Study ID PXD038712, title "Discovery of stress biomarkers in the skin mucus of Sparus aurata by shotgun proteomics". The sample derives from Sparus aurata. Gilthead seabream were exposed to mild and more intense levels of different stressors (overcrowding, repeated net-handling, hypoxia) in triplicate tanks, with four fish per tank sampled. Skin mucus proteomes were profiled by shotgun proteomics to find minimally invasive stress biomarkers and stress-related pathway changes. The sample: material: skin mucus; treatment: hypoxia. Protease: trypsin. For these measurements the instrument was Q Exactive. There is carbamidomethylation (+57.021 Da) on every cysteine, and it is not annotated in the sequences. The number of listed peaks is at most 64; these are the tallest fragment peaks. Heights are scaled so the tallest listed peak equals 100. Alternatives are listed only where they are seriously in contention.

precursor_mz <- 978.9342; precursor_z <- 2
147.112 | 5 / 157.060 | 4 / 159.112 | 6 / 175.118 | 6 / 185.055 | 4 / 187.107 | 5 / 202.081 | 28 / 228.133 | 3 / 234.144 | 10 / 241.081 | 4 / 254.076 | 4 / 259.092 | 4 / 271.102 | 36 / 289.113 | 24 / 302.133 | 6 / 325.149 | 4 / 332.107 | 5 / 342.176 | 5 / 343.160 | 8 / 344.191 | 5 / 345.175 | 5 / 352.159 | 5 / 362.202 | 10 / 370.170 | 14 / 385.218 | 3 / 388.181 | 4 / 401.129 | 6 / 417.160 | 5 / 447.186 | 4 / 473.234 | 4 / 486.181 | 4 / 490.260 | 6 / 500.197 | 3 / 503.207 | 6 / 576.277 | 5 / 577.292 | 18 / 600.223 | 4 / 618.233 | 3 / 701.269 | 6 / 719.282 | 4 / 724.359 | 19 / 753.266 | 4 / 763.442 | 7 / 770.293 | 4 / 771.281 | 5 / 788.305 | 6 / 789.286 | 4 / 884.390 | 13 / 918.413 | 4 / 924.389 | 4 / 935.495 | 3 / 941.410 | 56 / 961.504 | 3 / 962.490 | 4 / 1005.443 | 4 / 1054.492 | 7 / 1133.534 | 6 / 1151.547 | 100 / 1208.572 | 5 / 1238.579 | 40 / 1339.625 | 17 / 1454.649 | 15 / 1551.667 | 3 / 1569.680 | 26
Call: SNSVDDTSPIGCFSQQSK
Match confidence: 0.99
Formula: C79H125N23O33S; Mass error: +0.4 ppm; Intensity explained: 84%; Cleavages seen: 16 of 17; Taxon: Sparus aurata; Measured neutral mass: 1955.854 Da
Peak annotations:
* 1151.547 = y10
* 941.410 = y8
* 1238.579 = y11
* 271.102 = b3-H2O
* 202.081 = b2
* 1569.680 = y14
* 289.113 = b3
* 724.359 = y6
* 577.292 = y5
* 1339.625 = y12
* 1454.649 = y13
* 370.170 = b4-H2O
* 884.390 = y7
* 234.144 = y2
* 362.202 = y3
* 1054.492 = y9
* 490.260 = y4
* 159.112 = int SV-CO
* 701.269 = b7-H2O
* 503.207 = b5
* 302.133 = int SVD
* 1133.534 = y10-H2O
* 788.305 = b8-H2O
* 345.175 = y3-NH3
* 344.191 = y3-H2O
* 576.277 = y10²⁺
* 332.107 = int DDT
* 187.107 = int SV
* 417.160 = int SVDD
* 147.112 = y1
* 719.282 = b7
* 185.055 = b2-NH3
* 473.234 = y4-NH3
* 486.181 = b5-NH3
* 789.286 = b8-NH3
* 924.389 = y8-NH3
* 600.223 = b6-H2O
* 388.181 = b4
* 618.233 = b6
* 1551.667 = y14-H2O